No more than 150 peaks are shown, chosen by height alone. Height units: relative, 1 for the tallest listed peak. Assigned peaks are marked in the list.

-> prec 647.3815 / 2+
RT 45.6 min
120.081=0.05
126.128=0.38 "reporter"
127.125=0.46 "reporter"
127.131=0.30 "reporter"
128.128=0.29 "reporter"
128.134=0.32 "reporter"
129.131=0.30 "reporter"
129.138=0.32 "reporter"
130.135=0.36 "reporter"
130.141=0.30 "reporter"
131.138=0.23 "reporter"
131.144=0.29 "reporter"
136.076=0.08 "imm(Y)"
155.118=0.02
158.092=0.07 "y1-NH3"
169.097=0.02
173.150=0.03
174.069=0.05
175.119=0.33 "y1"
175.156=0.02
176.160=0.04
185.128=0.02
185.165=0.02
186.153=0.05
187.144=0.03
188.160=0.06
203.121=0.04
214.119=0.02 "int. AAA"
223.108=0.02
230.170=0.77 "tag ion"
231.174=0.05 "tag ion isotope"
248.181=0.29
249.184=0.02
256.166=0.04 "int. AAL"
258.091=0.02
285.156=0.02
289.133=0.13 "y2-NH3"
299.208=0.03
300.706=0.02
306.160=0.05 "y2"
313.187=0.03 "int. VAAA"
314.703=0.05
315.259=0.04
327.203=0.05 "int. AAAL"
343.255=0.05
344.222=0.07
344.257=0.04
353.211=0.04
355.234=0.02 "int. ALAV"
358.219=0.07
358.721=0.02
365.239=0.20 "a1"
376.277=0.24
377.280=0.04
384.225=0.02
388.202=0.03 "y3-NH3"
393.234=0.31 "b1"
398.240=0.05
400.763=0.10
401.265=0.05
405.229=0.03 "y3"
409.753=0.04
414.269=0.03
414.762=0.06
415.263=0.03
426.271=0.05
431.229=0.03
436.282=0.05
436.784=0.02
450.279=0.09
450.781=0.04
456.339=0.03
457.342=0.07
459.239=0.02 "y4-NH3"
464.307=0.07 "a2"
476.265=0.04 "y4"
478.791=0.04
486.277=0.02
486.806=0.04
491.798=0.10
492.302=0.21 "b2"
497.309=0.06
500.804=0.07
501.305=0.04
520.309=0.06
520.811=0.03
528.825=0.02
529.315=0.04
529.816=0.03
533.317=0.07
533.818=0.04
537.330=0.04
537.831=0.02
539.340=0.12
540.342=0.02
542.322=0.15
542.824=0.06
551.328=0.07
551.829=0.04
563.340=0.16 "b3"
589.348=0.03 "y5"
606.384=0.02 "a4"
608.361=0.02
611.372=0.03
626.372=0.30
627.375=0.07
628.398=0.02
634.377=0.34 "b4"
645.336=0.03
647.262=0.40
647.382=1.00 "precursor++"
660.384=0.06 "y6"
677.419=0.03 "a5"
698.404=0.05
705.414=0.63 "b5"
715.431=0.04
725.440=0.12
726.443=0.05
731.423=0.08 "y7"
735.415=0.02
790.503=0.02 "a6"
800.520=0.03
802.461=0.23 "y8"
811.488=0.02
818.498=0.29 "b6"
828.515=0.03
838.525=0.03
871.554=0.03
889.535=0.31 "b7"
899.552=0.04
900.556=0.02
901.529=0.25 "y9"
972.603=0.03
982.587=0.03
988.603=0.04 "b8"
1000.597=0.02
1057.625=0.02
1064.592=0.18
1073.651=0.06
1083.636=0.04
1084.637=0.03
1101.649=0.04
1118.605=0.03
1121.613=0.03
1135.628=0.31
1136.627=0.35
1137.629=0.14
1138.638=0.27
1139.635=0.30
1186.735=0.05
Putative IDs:
#1 (+229.16)-YVAAALAVMR, probability 99%
Molecular formula: C56[13C]4H101N14[15N]O14S | Precursor mass error: +0.5 ppm | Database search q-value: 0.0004 | Source protein: Rho guanine nucleotide exchange factor 9 (Arhgef9, Q9QX73) | Location: 276-285
Likely interfering peptide: (+229.16)-RLESIATTLVSYK(+229.16), charge 3, m/z 647.06; its peaks: y1 376.277, y2 539.340, y3 626.372, b3 628.398, b4 715.431, y4 725.440, b5 828.515, y5 838.525, b6 899.552, b7 1000.597, b8 1101.649

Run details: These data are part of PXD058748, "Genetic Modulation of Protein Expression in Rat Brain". Source species: Rattus norvegicus. Sample conditions: material: whole brain. The proteins had been digested by trypsin. Fragmentation: HCD; instrument: Orbitrap Fusion.